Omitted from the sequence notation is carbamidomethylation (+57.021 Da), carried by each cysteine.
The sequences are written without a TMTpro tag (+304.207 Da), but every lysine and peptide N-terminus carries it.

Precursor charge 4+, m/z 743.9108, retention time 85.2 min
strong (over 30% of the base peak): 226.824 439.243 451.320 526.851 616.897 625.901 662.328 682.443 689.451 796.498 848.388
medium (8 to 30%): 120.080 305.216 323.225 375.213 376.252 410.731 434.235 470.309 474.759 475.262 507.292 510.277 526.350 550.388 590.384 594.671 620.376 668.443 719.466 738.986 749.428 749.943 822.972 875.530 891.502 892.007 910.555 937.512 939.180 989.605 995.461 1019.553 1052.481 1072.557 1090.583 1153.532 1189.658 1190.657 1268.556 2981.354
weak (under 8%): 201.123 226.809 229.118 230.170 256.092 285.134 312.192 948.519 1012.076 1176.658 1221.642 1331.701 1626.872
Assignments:
- imm F, 120.080
- ID-CO internal, 201.123
- ID internal, 229.118
- whole tag, 305.216
- LPT internal, 312.192
- y_4, 434.235
- b_3^2, 470.309
- b_4^2, 526.851
- b_6-H2O^2, 616.897
- b_6^2, 625.901
- y_6, 662.328
- b_7^2, 682.443
- b_8^2, 738.986
- b_9^2, 796.498
- y_8, 848.388
- b_11^2, 910.555
- y_9, 995.461
- y_10, 1052.481
- y_11, 1153.532
- y_12, 1268.556
Best hit: TTKLPTIIDIDTGFGEPMSATR (0.99)
Modifications: only the fixed ones
Error: -1.5 ppm
Explained intensity: 45%
Backbone bonds with an ion: 13 of 21
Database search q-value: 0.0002
Measured neutral mass: 2971.614 Da
Stretches of unproven order: T1-K3, P5-T6, G15-E16, P17-M18, S19-R22

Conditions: Organism(s): Bdellovibrio bacteriovorus HD100. Conditions of this sample: strain: HD100 and K-12 MG1655; material: cell pellet; genotype: wild type; medium: Ca/HEPES buffer. Peptides were produced with trypsin as the protease. The measurements were made on Orbitrap Fusion Lumos.